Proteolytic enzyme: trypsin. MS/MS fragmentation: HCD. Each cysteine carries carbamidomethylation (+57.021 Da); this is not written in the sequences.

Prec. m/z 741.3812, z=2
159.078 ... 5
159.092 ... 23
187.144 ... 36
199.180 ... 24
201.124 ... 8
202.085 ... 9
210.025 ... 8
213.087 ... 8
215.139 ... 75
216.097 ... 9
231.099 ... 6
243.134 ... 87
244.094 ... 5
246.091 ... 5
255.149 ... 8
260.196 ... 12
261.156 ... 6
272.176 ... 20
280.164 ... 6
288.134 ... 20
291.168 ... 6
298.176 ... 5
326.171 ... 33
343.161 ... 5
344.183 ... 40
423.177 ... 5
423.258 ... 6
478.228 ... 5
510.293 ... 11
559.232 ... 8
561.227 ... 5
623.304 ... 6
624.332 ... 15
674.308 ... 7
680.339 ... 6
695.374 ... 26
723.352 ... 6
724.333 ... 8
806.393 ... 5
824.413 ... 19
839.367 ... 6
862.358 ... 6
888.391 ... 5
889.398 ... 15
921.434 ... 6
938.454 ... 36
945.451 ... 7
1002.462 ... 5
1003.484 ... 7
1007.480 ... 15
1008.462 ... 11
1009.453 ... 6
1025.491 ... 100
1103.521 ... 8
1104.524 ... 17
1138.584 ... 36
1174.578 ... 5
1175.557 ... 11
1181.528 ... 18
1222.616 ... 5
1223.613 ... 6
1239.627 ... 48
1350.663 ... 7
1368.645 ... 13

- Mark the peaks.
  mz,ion
260.20,y2 +IK
423.26,y3 +Y
510.29,y4 +S
624.33,y5 +N
695.37,y6 +A
824.41,y7 +E
938.45,y8 +N
1025.49,y9 +S
1138.58,y10 +L
1239.63,y11 +T
1368.65,y12 +E
243.13,b2 +IE
344.18,b3 +T
806.39,y7-H2O
921.43,y8-NH3
1007.48,y9-H2O
1008.46,y9-NH3
1222.62,y11-NH3
1350.66,y12-H2O
326.17,b3-H2O
215.14,a2
201.12,int(LS)
202.09,int(SN)
213.09,int(ET-H2O)
216.10,int(NE-CO)
231.10,int(ET)
244.09,int(NE)
478.23,int(NSYI)
1223.61,y11-NH3 isotope

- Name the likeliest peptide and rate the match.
  IETLSNEANSYIK (99%)

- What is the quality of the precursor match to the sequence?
  The error is +4.7 ppm relative to the theoretical m/z of 741.3777.

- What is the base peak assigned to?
  m/z 1025.491 is labelled y9, which refers to the last 9 residues (SNEANSYIK), charge 1+.

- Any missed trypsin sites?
  Zero missed sites.